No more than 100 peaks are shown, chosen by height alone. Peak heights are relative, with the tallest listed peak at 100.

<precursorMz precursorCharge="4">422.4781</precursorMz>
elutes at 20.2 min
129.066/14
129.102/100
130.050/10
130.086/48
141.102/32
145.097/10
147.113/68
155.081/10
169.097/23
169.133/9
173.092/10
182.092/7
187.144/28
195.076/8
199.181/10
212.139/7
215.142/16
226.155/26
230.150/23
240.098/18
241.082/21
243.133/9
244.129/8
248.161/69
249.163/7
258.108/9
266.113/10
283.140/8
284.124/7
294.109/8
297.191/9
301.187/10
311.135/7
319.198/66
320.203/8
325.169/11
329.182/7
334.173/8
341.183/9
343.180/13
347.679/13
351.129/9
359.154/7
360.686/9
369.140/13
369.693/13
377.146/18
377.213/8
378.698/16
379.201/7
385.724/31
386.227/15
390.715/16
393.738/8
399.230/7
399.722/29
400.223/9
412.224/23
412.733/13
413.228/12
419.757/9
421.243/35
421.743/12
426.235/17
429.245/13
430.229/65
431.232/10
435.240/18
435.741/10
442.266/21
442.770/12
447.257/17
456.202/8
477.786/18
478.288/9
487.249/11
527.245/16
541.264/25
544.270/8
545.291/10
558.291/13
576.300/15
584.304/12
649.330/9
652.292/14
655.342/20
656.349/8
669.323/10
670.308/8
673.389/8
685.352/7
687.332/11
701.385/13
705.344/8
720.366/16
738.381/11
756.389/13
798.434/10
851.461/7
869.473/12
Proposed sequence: APKDDKTIIEEQATK
Conf.: 99%
Calculated monoisotopic mass: 1685.8836 Da; Matched intensity: 60%; Bond coverage: 13 of 14
Matched peaks: 129.102 is y1-H2O, 248.161 is y2, 147.113 is y1, 319.198 is y3, 430.229 is y4-NH3, 130.086 is y1-NH3, 141.102 is a2, 226.155 is int. PK, 230.150 is y2-H2O, 169.097 is b2, 412.224 is b4, 655.342 is b6, 240.098 is int. EQ-H2O, 435.240 is b8++, 426.235 is b8-H2O++, 447.257 is y4, 527.245 is b5, 378.698 is b7++, 720.366 is b13++, 576.300 is y5, 558.291 is y5-H2O, 369.693 is b7-H2O++, 429.245 is y4-H2O, 756.389 is b7, 869.473 is b8, 413.228 is b4 13C, 584.304 is int. PKDDK, 687.332 is y6-H2O, 487.249 is int. KDDK, 738.381 is b7-H2O, 301.187 is y3-H2O, 431.232 is y4-NH3 13C, 155.081 is int. AT-H2O, 145.097 is int. AT-CO, 173.092 is int. AT, 435.741 is b8++ 13C, 243.133 is int. IE, 258.108 is int. EQ, 341.183 is int. PKD, 297.191 is b3, 656.349 is b6 13C, 705.344 is y6, 244.129 is int. KD, 320.203 is y3 13C, 359.154 is int. KDD, 249.163 is y2 13C, 685.352 is int. PKDDKT, 379.201 is b7++ 13C, 851.461 is b8-H2O

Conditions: Recorded for this sample: run type: standard. Acquired with HCD fragmentation. These are synthetic peptides, not a digest.